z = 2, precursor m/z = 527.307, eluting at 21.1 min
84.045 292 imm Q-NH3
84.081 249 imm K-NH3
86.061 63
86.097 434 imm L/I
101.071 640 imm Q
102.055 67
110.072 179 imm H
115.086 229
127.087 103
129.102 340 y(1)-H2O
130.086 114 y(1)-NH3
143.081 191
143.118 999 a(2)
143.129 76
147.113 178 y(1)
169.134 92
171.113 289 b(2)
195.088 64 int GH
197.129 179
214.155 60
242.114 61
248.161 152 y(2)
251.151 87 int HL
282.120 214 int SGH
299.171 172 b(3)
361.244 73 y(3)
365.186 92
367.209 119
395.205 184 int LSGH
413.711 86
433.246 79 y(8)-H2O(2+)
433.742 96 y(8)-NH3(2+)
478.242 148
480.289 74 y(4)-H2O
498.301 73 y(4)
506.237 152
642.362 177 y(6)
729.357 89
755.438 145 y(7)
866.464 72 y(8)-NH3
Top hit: AVQLSGHLTK, probability 99%
Modified residues: none
Theoretical neutral mass: 1052.5978 Da
Explained intensity: 75%
Backbone bonds with an ion: 7 of 9
Protein: Apolipoprotein A-IV (Apoa4, P02651)
Location: 84-93
Peptide ends: one end was not made by the enzyme

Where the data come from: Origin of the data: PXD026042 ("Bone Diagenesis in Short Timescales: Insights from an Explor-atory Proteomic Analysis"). Taxonomy: Rattus rattus. Experimental condition: material: limb bone; extract: acid-insoluble guanidine hydrochloride extract. The peptides come from proteins digested with trypsin. The instrument used was Q Exactive HF.